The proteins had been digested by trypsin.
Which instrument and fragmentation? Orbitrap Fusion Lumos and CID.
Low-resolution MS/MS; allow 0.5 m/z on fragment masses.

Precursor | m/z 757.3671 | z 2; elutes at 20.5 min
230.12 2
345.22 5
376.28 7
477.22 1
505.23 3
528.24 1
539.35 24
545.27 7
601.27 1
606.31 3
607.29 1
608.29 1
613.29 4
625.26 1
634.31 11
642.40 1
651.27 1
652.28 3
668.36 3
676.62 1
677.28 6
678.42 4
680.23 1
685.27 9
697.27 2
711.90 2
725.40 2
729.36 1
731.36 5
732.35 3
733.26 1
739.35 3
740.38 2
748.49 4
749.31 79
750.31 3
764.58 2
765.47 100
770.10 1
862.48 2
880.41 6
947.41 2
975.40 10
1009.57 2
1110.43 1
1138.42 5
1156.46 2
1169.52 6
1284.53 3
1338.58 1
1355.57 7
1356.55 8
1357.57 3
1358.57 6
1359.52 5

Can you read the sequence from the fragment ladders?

The neutral mass calculated from the precursor m/z 757.3671 and charge 2+ is 1512.720 Da.

y ions in order from the C-terminus, measured from water plus a proton (19.018):
y1 376.28: +357.26 = K(+229.16)
y2 539.35: +163.07 = Y
y3 668.36: +129.01 = E
y4 765.47: +97.11 = P
y5 880.41: +114.94 = D
y6 1009.57: +129.16 = E
y7 1169.52: +159.95 = C(+57.02)
Interval from the last y ion to the full peptide (MH+): 344.21 = D with the terminal +229.16

Stepping through the b ions from the N-terminus, beginning from a proton (1.007):
b1 345.22: +344.21 = D with the terminal +229.16
b2 505.23: +160.01 = C(+57.02)
b3 634.31: +129.08 = E
b4 749.31: +115.00 = D
b6 975.40: +226.09 = a gap, perhaps E + P, or L/I + L/I
b7 1138.42: +163.02 = Y
MH+ less water exceeds the last b ion by 357.30, corresponding to K(+229.16)

The matched sequence, [TMT6plex]-DC[Carbamidomethyl]EDPEYK[TMT6plex], has a theoretical mass of 1512.717 Da.

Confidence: very strong, 99%
Fragment assignments:
y1 +K[TMT6plex] 376.28
y2 +Y 539.35
y3 +E 668.36
y4 +P 765.47
y5 +D 880.41
y6 +E 1009.57
y7 +C[Carbamidomethyl] 1169.52
b1 +[TMT6plex]-D 345.22
b2 +C[Carbamidomethyl] 505.23
b3 +E 634.31
b4 +D 749.31
b6 +PE 975.40
b7 +Y 1138.42
y5-H2O 862.48
b4-H2O 731.36
a2 477.22
a3 606.31
b4-H2O isotope 732.35
b4 isotope 750.31